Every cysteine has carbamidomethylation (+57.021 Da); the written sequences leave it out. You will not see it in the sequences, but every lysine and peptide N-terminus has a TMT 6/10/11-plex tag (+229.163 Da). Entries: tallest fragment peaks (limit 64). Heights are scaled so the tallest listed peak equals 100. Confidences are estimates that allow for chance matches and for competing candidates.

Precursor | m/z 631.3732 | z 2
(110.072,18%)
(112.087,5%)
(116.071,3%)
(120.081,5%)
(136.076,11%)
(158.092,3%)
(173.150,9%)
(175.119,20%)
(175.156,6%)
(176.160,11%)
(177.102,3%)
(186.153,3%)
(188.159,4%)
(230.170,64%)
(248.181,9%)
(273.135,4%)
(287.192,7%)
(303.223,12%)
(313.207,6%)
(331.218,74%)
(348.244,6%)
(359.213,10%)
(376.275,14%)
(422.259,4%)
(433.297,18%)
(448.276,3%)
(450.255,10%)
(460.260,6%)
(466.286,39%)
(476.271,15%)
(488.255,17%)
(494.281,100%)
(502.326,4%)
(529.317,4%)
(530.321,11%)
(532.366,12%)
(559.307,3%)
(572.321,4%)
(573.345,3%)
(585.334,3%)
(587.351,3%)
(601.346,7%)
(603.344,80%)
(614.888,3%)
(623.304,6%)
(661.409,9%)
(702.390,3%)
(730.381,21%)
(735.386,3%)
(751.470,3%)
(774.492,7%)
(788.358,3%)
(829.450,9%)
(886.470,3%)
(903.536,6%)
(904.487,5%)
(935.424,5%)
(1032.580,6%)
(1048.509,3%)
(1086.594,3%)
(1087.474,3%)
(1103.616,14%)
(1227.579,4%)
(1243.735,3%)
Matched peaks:
* 376.275 = y(1) +K
* 433.297 = y(2) +G
* 532.366 = y(3) +V
* 661.409 = y(4) +E
* 774.492 = y(5) +I
* 903.536 = y(6) +E
* 359.213 = b(1) +E
* 488.255 = b(2) +E
* 730.381 = b(4) +IE
* 829.450 = b(5) +V
* 886.470 = b(6) +G
* 331.218 = a(1)
* 460.260 = a(2)
* 573.345 = a(3)
* 702.390 = a(4)
* 230.170 = tag ion
Possible peptides:
  EEIEVGK [0.99]
PTMs: only the fixed ones | Chemical formula: C50[13C]8H98N10[15N]2O18 | Calculated monoisotopic mass: 1260.7331 Da | Observed mass: 1260.732 Da

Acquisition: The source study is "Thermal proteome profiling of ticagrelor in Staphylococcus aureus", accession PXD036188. Origin (species): Staphylococcus aureus. Conditions of this sample: tmt mix: ticagrelor doses and temperatures (2D thermal proteome profiling). The protein sample was treated with trypsin for digestion. Which instrument? Q Exactive.